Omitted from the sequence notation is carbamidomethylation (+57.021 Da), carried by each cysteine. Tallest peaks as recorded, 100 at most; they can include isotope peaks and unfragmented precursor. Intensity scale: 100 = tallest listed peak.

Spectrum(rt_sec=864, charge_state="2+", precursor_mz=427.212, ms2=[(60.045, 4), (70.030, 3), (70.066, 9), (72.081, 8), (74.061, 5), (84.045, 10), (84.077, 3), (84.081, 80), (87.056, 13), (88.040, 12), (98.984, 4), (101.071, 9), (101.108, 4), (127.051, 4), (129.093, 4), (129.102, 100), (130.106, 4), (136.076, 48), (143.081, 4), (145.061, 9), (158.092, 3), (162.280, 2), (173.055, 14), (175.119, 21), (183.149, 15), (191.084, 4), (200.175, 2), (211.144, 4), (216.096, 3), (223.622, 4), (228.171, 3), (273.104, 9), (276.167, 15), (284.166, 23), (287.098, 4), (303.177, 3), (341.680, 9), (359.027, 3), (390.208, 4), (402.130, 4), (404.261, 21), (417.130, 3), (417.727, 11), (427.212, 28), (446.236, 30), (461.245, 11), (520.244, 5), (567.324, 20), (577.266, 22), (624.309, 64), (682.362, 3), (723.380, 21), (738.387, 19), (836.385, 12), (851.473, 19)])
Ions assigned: [(74.061, "imm T"), (84.081, "imm K-NH3"), (87.056, "imm N"), (88.040, "a1"), (101.108, "imm K"), (136.076, "imm Y"), (145.061, "a2"), (158.092, "y1-NH3"), (173.055, "b2"), (175.119, "y1"), (276.167, "y2"), (284.166, "y4(2+)"), (287.098, "b3"), (404.261, "y3"), (427.212, "prec(2+)"), (567.324, "y4"), (738.387, "y6")]
Potential peptides:
1. DGNYKTR: very high, 99%
Formula: C35H56N12O13; Calculated mass: 852.4090 Da; Matched intensity: 44%; Observed mass: 852.409 Da; Termini: one end was not made by the enzyme; Order taken from the database: none

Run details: Sample from Homo sapiens. The sample was digested using trypsin. Instrument = Q Exactive; fragmentation = HCD.